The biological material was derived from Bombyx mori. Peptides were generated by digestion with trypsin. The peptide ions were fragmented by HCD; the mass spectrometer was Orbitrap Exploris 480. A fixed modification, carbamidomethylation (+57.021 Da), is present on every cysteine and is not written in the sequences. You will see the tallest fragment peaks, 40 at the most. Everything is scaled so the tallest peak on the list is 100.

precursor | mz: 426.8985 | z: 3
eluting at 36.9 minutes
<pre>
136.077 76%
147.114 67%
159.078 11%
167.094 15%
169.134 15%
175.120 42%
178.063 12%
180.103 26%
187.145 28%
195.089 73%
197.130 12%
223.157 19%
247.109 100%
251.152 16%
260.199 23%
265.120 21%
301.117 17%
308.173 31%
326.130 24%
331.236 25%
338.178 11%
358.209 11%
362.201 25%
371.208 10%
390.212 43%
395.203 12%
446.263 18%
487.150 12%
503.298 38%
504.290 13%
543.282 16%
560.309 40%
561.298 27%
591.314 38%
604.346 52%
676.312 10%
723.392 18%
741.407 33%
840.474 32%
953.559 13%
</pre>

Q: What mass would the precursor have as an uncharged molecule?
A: M = (m/z − 1.00728) × 3 = 1277.674 Da.

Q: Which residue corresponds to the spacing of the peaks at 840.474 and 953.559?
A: Gap: 113.085 | Match: leucine or isoleucine (L/I) | Residue mass: 113.084

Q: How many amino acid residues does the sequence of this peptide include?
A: 11 amino acid residues.

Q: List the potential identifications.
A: MGHIVHTLTNR - 99%

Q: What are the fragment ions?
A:
175.120  y1
308.173  GHI internal
326.130  b3
338.178  b6^2
362.201  y6-H2O^2
371.208  y6^2
390.212  y3
503.298  y4
604.346  y5
723.392  y6-H2O
741.407  y6
840.474  y7
953.559  y8

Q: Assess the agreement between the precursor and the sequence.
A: Computed m/z 426.8960, giving +5.8 ppm error.

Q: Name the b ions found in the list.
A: b3 and b6.

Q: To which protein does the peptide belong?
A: 1,4-alpha-glucan branching enzyme (A0A8R2GAR6), residues 442 to 452.